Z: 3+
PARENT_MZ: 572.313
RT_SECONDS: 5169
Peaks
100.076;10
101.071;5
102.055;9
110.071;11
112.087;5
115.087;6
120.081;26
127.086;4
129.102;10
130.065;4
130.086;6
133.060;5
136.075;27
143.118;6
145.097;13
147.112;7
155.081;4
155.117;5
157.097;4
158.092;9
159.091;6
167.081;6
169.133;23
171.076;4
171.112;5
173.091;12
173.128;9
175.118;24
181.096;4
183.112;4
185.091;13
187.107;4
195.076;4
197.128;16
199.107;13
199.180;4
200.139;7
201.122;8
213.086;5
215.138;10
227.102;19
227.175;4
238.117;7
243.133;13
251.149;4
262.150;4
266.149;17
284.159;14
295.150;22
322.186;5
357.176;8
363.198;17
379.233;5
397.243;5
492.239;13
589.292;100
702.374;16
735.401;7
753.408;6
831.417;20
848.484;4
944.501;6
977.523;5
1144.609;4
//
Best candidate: ATTTPVSILEIPETSR
Posterior probability: 0.99
Modifications: none
Formula: C74H127N19O27
Calculated mass: 1713.9149 Da
Explained intensity: 68%
Backbone bonds with an ion: 10 of 15
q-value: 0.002
Organism: Brugia malayi
Cleavage: one end was not made by the enzyme
Order not shown by the fragments: A1-T2, T3-V6, S7-I8
Annotated peaks:
175.118: y(1)
262.150: y(2)
363.198: y(3)
492.239: y(4)
589.292: y(5)
295.150: y(5) 2+
702.374: y(6)
831.417: y(7)
944.501: y(8)
1144.609: y(10)
173.091: b(2)
158.092: y(1)-NH3
155.081: b(2)-H2O
357.176: b(4)-H2O
753.408: b(8)-H2O
145.097: a(2)
169.133: int. PV-CO
171.112: int. TP-CO
173.128: int. SI-CO
181.096: int. TP-H2O
183.112: int. SI-H2O
187.107: int. VS
197.128: int. PV
199.107: int. TP
199.180: int. IL-CO
201.122: int. SI
215.138: int. LE-CO
227.102: int. PE
227.175: int. IL
243.133: int. LE
266.149: int. PVS-H2O
284.159: int. PVS
397.243: int. PVSI
102.055: Imm-E
112.087: Imm-R-NH3

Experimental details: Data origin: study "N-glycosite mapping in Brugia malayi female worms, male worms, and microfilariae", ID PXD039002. The specimen is from Brugia malayi. Recorded for this sample: material: microfilariae; time: microfilariae; treatment: PNGase F deglycosylation in 18O water; extract: total tryptic peptides (no enrichment). Peptides were produced with trypsin as the protease. Instrument: Q Exactive; fragmentation: HCD.